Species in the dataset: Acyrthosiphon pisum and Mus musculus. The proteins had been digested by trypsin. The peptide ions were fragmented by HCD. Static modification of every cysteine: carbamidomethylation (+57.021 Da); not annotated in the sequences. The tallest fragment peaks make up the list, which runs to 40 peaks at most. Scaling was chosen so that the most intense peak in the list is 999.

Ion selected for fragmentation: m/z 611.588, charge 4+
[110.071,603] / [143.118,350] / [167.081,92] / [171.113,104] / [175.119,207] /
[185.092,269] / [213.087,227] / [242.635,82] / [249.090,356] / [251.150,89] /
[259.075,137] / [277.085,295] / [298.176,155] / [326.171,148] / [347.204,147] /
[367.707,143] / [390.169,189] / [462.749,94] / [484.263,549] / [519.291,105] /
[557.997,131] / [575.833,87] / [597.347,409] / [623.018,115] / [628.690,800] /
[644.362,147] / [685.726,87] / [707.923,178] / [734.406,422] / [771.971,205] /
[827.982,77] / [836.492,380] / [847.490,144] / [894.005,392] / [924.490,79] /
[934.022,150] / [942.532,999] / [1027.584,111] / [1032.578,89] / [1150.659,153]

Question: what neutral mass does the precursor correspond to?
2442.323 Da [(m/z − 1.00728) × 4].

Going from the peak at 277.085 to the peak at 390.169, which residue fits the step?
The spacing of 113.084 matches leucine or isoleucine (L/I), whose residue mass is 113.084.

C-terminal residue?
Arginine, R.

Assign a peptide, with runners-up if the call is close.
M[Oxidation]EIGLPDEKGRLQILHIHTAR
Probability correct: 99%

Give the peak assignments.
- imm(H), 110.07
- internal IG-CO, 143.12
- internal IG, 171.11
- y1, 175.12
- b2-CH4SO, 213.09
- y4++, 242.64
- a2, 249.09
- internal LH, 251.15
- b2-H2O, 259.08
- b2, 277.09
- b3-CH4SO, 326.17
- y3, 347.20
- y6++, 367.71
- b3, 390.17
- y4, 484.26
- y14+++, 558.00
- y5, 597.35
- y16+++, 628.69
- y12++, 707.92
- y6, 734.41
- y13++, 771.97
- y14-NH3++, 827.98
- y14++, 836.49
- y7, 847.49
- y15++, 894.01
- y16-NH3++, 934.02
- y16++, 942.53
- y18++, 1027.58

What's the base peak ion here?
m/z 942.532 is y16++: the last 16 residues (PDEKGRLQILHIHTAR), charge 2+.

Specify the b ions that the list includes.
b2 and b3.

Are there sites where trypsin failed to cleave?
Yes: after K9 and R11 (2 in all).